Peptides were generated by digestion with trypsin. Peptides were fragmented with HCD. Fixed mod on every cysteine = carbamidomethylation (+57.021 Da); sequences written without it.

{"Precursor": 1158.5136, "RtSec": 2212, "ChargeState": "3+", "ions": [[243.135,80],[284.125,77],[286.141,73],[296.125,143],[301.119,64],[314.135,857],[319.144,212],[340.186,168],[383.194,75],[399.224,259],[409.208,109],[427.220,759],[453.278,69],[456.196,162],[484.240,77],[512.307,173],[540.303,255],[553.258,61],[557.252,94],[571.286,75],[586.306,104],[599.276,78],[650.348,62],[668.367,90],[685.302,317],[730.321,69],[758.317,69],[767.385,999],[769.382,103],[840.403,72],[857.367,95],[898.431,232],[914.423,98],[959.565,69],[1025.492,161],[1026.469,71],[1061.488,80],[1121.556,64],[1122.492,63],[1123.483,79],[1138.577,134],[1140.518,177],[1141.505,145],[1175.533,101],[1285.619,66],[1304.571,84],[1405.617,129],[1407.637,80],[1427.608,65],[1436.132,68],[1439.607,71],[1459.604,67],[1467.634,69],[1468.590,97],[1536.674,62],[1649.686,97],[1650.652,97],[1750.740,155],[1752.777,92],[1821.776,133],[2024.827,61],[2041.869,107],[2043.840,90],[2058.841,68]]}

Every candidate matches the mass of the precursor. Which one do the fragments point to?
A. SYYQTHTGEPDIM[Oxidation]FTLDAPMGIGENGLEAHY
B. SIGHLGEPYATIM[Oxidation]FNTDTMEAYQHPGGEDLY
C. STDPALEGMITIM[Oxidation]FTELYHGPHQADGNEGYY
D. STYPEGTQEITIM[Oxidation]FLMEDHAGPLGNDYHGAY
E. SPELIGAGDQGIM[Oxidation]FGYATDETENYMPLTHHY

Answer: E, SPELIGAGDQGIM[Oxidation]FGYATDETENYMPLTHHY. The b and y ions that match come to 1 for A, 2 for B, 1 for C, 0 for D and 22 for E.

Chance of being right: 0.99
What each peak is:
mz,ion
767.385,y6
314.135,b3
427.220,b4
399.224,a4
540.303,b5
898.431,y7
319.144,y2
512.307,a5
340.186,internal PEL
456.196,y3
1025.492,b11
1750.740,y14
296.125,b3-18
1138.577,b12
1821.776,y15
1405.617,y11
409.208,b4-18
2041.869,y17
1175.533,y9
1649.686,y13
557.252,y4
668.367,b7
1304.571,y10
1061.488,y8
243.135,internal EL
286.141,a3
840.403,b9
1467.634,y26^2+
1285.619,b13
1121.556,b12-17
650.348,b7-18
2024.827,y17-17